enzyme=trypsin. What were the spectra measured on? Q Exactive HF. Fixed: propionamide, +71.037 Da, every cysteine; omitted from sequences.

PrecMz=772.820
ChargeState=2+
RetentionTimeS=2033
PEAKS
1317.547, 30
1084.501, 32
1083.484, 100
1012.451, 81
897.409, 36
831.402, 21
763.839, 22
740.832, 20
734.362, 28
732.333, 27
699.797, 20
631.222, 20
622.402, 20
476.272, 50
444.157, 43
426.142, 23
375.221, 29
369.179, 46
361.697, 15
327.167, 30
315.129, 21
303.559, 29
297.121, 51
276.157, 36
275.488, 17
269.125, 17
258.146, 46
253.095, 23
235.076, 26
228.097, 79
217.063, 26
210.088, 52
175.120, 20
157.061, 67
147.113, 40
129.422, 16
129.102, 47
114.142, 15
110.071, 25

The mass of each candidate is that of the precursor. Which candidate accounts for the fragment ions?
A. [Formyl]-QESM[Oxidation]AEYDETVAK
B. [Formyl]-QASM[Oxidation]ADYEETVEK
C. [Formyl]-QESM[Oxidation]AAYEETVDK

Option B. b and y ion matches: 2 for A, 12 for B and 2 for C.

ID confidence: fairly confident, 90%
Assignments: y1-H2O at 129.10 | y1 at 147.11 | b1 at 157.06 | b2-H2O at 210.09 | SM[Oxidation]-H2O internal at 217.06 | b2 at 228.10 | SM[Oxidation] internal at 235.08 | y2-H2O at 258.15 | y2 at 276.16 | b3-H2O at 297.12 | b3 at 315.13 | y3 at 375.22 | b4-H2O at 444.16 | y4 at 476.27 | y6 at 734.36 | y7 at 897.41 | y8 at 1012.45 | y9 at 1083.48 | y11 at 1317.55